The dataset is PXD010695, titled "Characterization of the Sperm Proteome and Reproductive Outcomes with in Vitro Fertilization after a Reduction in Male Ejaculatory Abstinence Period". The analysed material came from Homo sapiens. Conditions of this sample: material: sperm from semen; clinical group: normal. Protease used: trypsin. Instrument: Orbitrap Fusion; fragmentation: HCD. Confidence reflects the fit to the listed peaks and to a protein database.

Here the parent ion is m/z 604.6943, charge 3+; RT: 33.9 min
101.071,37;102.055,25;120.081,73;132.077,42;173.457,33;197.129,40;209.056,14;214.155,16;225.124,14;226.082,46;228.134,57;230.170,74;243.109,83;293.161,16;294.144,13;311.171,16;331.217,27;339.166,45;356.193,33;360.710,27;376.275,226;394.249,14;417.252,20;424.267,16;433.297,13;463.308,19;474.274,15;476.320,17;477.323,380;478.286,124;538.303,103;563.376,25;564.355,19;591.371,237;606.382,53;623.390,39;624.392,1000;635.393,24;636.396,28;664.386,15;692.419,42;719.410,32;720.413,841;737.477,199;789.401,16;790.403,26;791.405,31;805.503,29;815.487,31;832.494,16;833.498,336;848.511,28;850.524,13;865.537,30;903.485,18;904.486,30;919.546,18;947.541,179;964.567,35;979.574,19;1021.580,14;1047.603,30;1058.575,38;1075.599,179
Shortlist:
1. [+229.1629]-TFIEINQIFTK[+229.1629] (secure)
Monoisotopic mass: 1811.0599 Da | Precursor error: +0.7 ppm | Share of listed intensity explained: 84% | Bonds covered: 10 of 10 | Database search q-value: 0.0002 | Source protein: Solute carrier family 2, facilitated glucose transporter member 5 (SLC2A5, P22732) | Protein positions: 467-477 | Protein's organism: Homo sapiens | Precursor neutral mass: 1811.061 Da
Assignments:
y1 376.275
y2 477.323
y3 624.392
y4 737.477
y5 865.537
y6 979.574
b1 331.217
b2 478.286
b3 591.371
b4 720.413
b5 833.498
b6 947.541
b7 1075.599
y3-H2O 606.382
y5-NH3 848.511
y5-H2O^2+ 424.267
b5-H2O 815.487
b7-NH3 1058.575
a3 563.376
a4 692.419
a5 805.503
a6 919.546
a7 1047.603
int(IN) 228.134
int(NQ) 243.109
int(INQ) 356.193
immonium Q 101.071
immonium E 102.055
immonium F 120.081
cleaved tag 230.170